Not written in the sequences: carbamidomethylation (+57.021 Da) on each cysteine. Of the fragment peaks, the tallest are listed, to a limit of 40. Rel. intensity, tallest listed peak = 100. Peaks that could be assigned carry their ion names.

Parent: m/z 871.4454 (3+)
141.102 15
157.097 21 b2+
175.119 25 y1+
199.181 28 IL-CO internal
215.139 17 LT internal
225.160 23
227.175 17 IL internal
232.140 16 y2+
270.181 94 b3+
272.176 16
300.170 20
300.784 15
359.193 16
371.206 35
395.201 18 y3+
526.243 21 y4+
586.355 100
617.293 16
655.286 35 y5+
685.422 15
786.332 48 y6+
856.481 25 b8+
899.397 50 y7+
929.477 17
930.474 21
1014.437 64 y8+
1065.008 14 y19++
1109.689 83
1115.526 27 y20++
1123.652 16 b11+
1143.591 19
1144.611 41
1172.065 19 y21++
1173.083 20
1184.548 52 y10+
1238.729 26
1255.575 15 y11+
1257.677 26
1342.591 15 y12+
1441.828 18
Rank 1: GVILTSERPGIFSAGLDLMEMYGR
How sure: firm
Molecular formula: C115H186N30O35S2
Calculated monoisotopic mass: 2611.3138 Da
Matched intensity: 54%
Cleavages seen: 17 of 23
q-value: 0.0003
Measured neutral mass: 2611.314 Da
Residues whose order the peaks leave open: G1-V2, S6-R8, P9-I11, G15-L16

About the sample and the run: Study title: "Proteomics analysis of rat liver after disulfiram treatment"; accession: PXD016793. The sample derives from Rattus norvegicus. The sample: strain: Sprague-Dawley; material: liver; treatment: disulfiram; dose: 100 mg/kg body weight; medium: standard diet; time: 12 weeks. Proteins were proteolysed with trypsin. Recorded with HCD fragmentation (instrument: Q Exactive).